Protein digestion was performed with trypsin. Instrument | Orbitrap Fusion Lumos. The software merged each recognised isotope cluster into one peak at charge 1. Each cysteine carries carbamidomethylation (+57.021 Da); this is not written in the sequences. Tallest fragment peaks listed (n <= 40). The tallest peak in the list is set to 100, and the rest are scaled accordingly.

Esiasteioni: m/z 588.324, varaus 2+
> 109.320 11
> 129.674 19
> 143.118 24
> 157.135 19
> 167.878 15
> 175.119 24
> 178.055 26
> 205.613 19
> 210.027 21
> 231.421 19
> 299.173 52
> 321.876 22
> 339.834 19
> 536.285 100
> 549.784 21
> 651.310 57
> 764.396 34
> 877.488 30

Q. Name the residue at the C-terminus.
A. R, arginine.

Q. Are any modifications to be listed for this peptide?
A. None.

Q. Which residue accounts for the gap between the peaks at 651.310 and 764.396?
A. Between the peaks lies a gap of 113.086, matching leucine or isoleucine (L/I), for which the residue mass is 113.084.

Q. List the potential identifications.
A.
#1 GLQLIDPTYR (confident, 99%)

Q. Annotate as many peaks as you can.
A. y1 (175.119), y4 (536.285), y5 (651.310), y6 (764.396), y7 (877.488), b3 (299.173), a2 (143.118)

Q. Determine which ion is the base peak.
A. The signal at m/z 536.285 corresponds to y4, namely the last 4 residues (PTYR), charge 1+.

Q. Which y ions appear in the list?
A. y1, y4, y5, y6 and y7.

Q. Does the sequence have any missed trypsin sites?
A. Missed cleavages: none.

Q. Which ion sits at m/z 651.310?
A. The peak at m/z 651.310 comes from y5, that is, the last 5 residues (DPTYR), charge 1+.